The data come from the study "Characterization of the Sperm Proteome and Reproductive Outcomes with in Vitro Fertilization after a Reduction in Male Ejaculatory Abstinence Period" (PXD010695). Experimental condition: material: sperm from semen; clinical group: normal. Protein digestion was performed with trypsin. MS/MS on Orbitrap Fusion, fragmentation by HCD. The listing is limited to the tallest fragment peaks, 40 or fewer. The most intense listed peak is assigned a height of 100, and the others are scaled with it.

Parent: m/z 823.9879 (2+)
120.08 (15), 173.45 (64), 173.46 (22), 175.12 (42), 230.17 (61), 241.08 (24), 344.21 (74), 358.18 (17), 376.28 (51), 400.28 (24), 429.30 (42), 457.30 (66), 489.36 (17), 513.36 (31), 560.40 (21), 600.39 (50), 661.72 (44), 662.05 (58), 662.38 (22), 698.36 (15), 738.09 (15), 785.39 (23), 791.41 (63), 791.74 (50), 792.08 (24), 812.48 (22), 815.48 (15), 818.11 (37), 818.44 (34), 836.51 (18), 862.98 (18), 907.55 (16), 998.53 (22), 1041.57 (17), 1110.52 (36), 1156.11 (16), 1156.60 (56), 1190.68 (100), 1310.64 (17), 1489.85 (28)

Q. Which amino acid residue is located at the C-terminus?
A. Lysine, symbol K.

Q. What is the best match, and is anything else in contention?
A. (+229.16)-NIPWAFEAIK(+229.16) (very strong)

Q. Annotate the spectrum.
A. 376.28 (y1), 489.36 (y2), 560.40 (y3), 836.51 (y5), 907.55 (y6), 1190.68 (y8), 344.21 (b1), 457.30 (b2), 429.30 (a2), 815.48 (precursor-NH3²⁺), 120.08 (imm(F)), 230.17 (cleaved tag)

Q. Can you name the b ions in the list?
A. b1 and b2.